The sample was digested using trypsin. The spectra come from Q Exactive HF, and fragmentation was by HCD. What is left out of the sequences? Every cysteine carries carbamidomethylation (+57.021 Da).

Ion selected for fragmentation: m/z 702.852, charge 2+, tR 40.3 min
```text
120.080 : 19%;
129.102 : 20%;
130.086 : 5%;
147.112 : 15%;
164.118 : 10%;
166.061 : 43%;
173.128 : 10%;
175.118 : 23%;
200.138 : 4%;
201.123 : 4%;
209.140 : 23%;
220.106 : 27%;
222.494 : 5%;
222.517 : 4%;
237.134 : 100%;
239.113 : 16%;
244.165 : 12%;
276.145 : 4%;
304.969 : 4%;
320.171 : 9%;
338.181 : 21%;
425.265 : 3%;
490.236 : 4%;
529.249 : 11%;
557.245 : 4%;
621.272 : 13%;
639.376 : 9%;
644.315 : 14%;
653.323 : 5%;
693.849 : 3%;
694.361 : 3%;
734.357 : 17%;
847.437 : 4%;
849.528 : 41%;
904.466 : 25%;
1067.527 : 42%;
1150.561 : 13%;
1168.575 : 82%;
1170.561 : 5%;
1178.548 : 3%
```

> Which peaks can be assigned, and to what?
175.118 [y1 +R] | 490.236 [y5] | 621.272 [y6 +M] | 734.357 [y7 +I] | 847.437 [y8 +L] | 904.466 [y9 +G] | 1067.527 [y10 +Y] | 1168.575 [y11 +T] | 653.323 [y12++ +H] | 237.134 [b2 +VH] | 338.181 [b3 +T] | 1150.561 [y11-H2O] | 644.315 [y12-H2O++] | 320.171 [b3-H2O] | 209.140 [a2] | 693.849 [p-H2O++] | 239.113 [internal HT]

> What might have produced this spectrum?
VHTYGLIMGGSNR (very high)

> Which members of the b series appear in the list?
b2 and b3.